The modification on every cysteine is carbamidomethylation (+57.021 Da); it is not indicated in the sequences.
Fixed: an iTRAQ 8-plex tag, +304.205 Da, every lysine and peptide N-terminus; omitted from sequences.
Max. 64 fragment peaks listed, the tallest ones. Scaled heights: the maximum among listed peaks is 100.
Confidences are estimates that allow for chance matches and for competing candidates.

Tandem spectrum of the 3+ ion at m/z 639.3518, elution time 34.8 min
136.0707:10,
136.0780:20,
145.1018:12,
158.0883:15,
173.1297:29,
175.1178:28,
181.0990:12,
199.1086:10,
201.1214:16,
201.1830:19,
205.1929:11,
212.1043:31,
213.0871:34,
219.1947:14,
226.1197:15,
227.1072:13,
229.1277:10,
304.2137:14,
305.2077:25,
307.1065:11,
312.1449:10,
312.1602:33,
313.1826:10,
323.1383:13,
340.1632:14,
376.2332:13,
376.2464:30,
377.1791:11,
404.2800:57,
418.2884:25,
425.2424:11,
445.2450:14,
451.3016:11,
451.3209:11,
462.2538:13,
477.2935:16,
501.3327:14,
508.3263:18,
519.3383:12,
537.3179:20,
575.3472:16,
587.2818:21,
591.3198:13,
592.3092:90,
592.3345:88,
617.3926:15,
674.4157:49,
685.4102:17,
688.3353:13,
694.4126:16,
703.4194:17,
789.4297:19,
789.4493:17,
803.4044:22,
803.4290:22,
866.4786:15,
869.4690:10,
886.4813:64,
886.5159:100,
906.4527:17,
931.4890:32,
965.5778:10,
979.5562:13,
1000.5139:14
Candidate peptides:
1. ATDPNQVPDVISSIR - 99%
Modified residues: only the fixed ones
Formula: C75[13C]7H138N23[15N]O28
Theoretical neutral mass: 1915.0318 Da
Error: +0.9 ppm
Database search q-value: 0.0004
Source protein: TBC1 domain family member 4 (TBC1D4, A0ABI7W380)
Residues: 161-175
What each peak is: 175.12 (y1+); 340.16 (int(PNQ)); 376.25 (b1+); 425.24 (int(PDVI)); 445.25 (y4-NH3+); 477.29 (b2+); 575.35 (y5+); 592.33 (b3+); 674.42 (y6+); 789.45 (y7+); 803.43 (b5+); 869.47 (y8-NH3+); 886.52 (y8+); 931.49 (b6+)

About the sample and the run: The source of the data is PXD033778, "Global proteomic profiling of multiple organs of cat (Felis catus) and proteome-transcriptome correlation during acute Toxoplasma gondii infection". The sample was sourced from Felis catus. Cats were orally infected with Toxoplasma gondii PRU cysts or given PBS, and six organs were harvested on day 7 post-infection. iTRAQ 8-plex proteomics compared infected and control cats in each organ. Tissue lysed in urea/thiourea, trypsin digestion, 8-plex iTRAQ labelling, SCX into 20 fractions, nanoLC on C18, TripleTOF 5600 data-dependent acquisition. The sample: time: 7 days post-infection. Peptides were generated by digestion with trypsin. Data were collected on TripleTOF 5600.